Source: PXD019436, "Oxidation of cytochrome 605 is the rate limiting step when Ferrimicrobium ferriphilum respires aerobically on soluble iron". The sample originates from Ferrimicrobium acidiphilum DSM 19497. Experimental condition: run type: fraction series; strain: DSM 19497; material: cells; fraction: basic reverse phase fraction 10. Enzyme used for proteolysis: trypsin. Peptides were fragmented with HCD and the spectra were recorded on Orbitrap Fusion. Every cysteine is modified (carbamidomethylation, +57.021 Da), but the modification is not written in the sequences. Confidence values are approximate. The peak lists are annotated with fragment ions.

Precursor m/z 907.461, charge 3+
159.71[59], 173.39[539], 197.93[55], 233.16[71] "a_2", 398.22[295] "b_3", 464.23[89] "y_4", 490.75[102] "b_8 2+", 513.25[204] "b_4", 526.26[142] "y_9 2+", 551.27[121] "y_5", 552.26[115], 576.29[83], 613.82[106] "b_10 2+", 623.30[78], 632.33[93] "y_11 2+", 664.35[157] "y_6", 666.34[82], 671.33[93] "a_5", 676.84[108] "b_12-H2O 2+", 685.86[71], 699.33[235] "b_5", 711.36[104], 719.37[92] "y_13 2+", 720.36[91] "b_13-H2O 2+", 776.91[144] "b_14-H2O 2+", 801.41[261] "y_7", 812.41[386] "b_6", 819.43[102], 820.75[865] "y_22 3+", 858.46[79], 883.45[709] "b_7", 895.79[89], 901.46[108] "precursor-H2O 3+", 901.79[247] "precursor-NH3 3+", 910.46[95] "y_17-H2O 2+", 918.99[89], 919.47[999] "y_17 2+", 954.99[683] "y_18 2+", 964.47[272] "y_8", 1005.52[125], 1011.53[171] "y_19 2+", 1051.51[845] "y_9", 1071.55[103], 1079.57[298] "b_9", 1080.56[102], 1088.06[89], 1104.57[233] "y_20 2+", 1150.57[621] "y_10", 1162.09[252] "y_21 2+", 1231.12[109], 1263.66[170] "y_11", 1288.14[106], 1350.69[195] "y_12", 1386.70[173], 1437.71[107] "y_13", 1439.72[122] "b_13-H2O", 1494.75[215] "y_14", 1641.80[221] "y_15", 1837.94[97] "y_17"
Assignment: FLHDWLAPVFGSSLVSYHLSSTEK
How sure: high
PTMs: none; Chemical formula: C128H186N30O36; Calculated monoisotopic mass: 2719.3646 Da; Intensity explained: 81%; Backbone bonds with an ion: 19 of 23; Protein's organism: Ferrimicrobium acidiphilum; Order not shown by the fragments: F1-L2, S21-K24